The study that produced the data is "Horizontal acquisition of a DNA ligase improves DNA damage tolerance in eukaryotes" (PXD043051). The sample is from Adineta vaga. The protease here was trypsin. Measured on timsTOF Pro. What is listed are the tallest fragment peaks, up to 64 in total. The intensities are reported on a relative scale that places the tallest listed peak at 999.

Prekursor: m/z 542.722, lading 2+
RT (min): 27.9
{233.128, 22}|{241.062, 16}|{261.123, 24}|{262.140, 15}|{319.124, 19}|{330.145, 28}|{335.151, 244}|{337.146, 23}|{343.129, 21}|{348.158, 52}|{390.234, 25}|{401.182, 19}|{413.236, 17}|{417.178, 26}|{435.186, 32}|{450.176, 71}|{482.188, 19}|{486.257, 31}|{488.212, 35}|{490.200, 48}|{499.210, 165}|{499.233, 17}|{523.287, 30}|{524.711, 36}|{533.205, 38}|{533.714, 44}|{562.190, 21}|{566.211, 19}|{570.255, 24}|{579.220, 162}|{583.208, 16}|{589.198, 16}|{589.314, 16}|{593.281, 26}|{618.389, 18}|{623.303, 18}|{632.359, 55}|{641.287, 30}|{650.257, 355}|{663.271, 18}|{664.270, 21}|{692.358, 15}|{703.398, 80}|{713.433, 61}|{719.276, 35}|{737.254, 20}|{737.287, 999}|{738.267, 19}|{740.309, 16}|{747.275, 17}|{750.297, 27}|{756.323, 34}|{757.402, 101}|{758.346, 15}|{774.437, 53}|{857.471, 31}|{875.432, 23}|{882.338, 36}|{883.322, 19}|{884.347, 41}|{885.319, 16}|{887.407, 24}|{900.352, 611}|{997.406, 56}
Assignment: SPYSAEDC(cam)R
Match probability: 99%
Calculated monoisotopic mass: 1083.4291 Da | Explained intensity: 73% | Bond coverage: 7 of 8 | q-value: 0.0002 | Precursor neutral mass: 1083.429 Da | Termini: one end was not made by the enzyme | Residues the ladder does not order: C8-R9
Fragment annotation:
335.15	y2
450.18	y3
579.22	y4
650.26	y5
737.29	y6
900.35	y7
997.41	y8
499.21	y8^2
348.16	b3
435.19	b4
750.30	b7
562.19	y4-NH3
719.28	y6-H2O
882.34	y7-H2O
883.32	y7-NH3
490.20	y8-H2O^2
330.15	b3-H2O
417.18	b4-H2O
488.21	b5-H2O
533.71	p-H2O^2
233.13	int. PY-CO
261.12	int. PY